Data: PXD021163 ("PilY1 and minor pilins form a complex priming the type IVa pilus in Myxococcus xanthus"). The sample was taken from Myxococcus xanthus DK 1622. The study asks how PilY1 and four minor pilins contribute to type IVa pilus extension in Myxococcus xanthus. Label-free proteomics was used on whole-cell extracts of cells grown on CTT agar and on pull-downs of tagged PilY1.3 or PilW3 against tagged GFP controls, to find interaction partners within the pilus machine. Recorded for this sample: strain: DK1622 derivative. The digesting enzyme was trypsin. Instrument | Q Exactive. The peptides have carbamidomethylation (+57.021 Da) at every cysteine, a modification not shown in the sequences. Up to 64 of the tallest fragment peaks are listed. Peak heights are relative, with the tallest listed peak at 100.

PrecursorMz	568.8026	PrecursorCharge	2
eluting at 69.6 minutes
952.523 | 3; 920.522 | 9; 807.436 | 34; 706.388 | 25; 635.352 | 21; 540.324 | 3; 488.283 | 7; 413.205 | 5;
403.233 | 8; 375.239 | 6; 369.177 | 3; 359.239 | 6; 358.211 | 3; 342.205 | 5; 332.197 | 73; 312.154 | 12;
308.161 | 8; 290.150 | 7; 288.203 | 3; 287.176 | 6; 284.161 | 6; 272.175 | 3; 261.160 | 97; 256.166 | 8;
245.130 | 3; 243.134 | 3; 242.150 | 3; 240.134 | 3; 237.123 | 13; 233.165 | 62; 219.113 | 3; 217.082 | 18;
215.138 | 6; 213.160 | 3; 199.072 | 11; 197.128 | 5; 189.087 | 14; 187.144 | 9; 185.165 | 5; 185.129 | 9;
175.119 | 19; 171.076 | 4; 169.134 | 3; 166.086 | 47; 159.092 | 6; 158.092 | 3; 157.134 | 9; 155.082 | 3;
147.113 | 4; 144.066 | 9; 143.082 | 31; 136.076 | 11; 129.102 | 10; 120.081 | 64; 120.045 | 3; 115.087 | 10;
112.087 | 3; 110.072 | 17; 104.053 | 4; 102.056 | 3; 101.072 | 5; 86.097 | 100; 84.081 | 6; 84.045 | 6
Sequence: DTLTAFEALR, probability 0.50 / DTITAFEALR, probability 0.50
These differ only by I and L, which have the same mass.
Neutral mass: 1135.591 Da
Peak identities (top candidate):
m/z 84.045: Imm-E-H2O
m/z 86.097: Imm-L/I
m/z 102.056: Imm-E
m/z 112.087: Imm-R-NH3
m/z 120.081: Imm-F
m/z 158.092: y1-NH3
m/z 175.119: y1
m/z 189.087: a2
m/z 199.072: b2-H2O
m/z 217.082: b2
m/z 288.203: y2
m/z 312.154: b3-H2O
m/z 359.239: y3
m/z 413.205: b4-H2O
m/z 488.283: y4
m/z 635.352: y5
m/z 706.388: y6
m/z 807.436: y7
m/z 920.522: y8